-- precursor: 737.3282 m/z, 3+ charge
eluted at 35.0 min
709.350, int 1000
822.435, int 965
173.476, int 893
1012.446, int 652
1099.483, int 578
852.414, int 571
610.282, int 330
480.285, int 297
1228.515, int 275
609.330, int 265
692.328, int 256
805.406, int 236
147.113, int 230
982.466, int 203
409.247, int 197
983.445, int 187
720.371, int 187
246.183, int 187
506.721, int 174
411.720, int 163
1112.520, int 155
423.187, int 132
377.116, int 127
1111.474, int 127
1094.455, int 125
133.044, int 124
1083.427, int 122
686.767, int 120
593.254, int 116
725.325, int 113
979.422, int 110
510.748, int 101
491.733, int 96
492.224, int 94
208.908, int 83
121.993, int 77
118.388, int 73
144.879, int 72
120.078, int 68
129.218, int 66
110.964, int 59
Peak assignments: 709.350 = b6; 822.435 = b7; 1012.446 = y8; 1099.483 = y9; 852.414 = y7; 610.282 = b5; 480.285 = y4; 1228.515 = y10; 609.330 = y5; 692.328 = b6-NH3; 805.406 = b7-NH3; 147.113 = y1; 982.466 = b8; 409.247 = y3; 246.183 = y2; 506.721 = y8++; 411.720 = b7++; 377.116 = internal-C[Carbamidomethyl]ES; 133.044 = imm C(cam); 593.254 = b5-NH3; 491.733 = b8++
Plausible peptides: {"QAHLC[Carbamidomethyl]VLC[Carbamidomethyl]ESC[Carbamidomethyl]DQEAYVK": 0.99}
Mods: carbamidomethylation on C5, carbamidomethylation on C8 and carbamidomethylation on C11
Molecular formula: C91H144N26O32S3
Precursor error: +1.2 ppm
Share of listed intensity explained: 70%
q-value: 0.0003
Protein's organism: Schizosaccharomyces japonicus
Observed mass: 2208.963 Da
Residues whose order the peaks leave open: Q1-C5, D12-Q13

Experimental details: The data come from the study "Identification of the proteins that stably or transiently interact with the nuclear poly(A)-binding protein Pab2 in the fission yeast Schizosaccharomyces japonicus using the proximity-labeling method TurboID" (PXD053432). Taxonomy: Schizosaccharomyces japonicus. Cells lysed in RIPA buffer; biotinylated proteins captured on streptavidin beads, trypsin-digested, desalted on SOLAµ plates; label-free nanoLC-MS/MS (Easy-nLC 1200, 60-min C18 gradient) on Orbitrap Fusion; MaxQuant search. The sample: material: vegetative cells; genotype: Pab2-TurboID fusion; treatment: bait: Pab2-TurboID proximity labeling; extract: streptavidin enrichment of biotinylated proteins. Digestion: trypsin. Instrument and fragmentation method: Orbitrap Fusion, HCD.